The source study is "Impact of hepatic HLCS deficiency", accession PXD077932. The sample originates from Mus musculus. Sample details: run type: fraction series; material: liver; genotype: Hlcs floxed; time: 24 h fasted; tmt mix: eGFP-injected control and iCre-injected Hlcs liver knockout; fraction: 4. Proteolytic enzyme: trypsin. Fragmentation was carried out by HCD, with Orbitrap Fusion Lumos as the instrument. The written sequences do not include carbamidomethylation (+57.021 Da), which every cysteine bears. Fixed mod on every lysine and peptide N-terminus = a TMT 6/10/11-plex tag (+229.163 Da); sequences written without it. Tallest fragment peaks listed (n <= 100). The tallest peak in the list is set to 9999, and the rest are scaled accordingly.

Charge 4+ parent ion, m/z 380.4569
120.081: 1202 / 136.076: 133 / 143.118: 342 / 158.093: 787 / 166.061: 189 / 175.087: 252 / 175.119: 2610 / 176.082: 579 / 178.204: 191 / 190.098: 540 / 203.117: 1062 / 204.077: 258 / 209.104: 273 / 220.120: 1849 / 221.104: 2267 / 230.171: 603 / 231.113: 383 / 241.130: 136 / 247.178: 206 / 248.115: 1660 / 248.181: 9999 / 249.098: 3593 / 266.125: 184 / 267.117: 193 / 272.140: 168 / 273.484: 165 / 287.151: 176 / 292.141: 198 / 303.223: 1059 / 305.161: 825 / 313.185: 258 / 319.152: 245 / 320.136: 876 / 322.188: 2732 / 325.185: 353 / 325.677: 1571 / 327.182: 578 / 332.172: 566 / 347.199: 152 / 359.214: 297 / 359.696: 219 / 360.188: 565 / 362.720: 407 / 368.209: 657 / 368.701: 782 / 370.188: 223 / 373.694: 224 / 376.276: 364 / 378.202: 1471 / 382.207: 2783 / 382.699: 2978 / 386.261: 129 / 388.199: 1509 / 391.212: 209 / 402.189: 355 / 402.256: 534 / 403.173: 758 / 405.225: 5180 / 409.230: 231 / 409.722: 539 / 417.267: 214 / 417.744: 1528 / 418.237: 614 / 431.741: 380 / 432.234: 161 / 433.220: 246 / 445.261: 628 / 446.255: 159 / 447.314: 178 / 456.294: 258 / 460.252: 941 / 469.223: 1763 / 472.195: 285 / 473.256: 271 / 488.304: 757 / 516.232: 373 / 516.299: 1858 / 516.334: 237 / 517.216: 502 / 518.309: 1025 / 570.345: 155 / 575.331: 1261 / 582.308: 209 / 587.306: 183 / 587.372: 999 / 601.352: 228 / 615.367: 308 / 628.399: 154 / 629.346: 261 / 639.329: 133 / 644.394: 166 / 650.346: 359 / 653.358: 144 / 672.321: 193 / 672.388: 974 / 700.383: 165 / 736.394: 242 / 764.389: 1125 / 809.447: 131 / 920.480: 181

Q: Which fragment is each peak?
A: 120.081 (imm. F), 158.093 (y1-NH3), 175.119 (y1), 230.171 (whole tag), 305.161 (y2-NH3), 322.188 (y2), 325.185 (b4-H2O 2+), 325.677 (b4-NH3 2+), 382.207 (b5-H2O 2+), 382.699 (b5-NH3 2+), 391.212 (b5 2+), 405.225 (y3-CH4SO), 431.741 (b6-H2O 2+), 432.234 (b6-NH3 2+), 460.252 (b7-H2O 2+), 469.223 (y3), 518.309 (y4-CH4SO), 575.331 (y5-CH4SO), 582.308 (y4), 639.329 (y5), 650.346 (b4-NH3), 764.389 (b5-NH3), 920.480 (b7-NH3)

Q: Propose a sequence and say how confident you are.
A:
1) QHATNVGIM[Oxidation]FR: 99%

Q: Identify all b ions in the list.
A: b5.